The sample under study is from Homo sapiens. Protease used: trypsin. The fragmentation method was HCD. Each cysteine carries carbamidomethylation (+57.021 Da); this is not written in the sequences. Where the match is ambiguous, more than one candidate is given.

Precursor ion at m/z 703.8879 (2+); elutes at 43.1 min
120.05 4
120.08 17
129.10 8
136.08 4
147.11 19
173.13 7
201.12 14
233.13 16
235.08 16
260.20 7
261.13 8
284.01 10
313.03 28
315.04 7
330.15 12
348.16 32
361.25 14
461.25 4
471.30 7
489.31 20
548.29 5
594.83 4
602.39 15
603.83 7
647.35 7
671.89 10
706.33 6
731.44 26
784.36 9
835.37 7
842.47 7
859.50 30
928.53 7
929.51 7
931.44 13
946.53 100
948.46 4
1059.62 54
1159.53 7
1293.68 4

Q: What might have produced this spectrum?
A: LSM(ox)LSQEIQTLK (99%)

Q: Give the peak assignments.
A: 129.10 is y1-H2O, 147.11 is y1, 173.13 is a2, 201.12 is b2, 233.13 is internal M(ox)L-CO, 235.08 is internal SM(ox), 260.20 is y2, 261.13 is internal M(ox)L, 330.15 is b3-H2O, 348.16 is b3, 361.25 is y3, 461.25 is b4, 471.30 is y4-H2O, 489.31 is y4, 594.83 is y10-H2O(2+), 602.39 is y5, 603.83 is y10(2+), 647.35 is y11(2+), 671.89 is precursor-CH4SO(2+), 731.44 is y6, 842.47 is y7-NH3, 859.50 is y7, 929.51 is y8-NH3, 946.53 is y8, 1059.62 is y9, 1293.68 is y11

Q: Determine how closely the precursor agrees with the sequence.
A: m/z (calc) = 703.8816; error = +8.9 ppm.

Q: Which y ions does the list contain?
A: y1, y2, y3, y4, y5, y6, y7, y8, y9, y10 and y11.

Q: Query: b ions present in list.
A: b2, b3 and b4.

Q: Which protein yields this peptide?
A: Fasciculation and elongation protein zeta-2 (FEZ2, Q9UHY8), residues 191 to 202.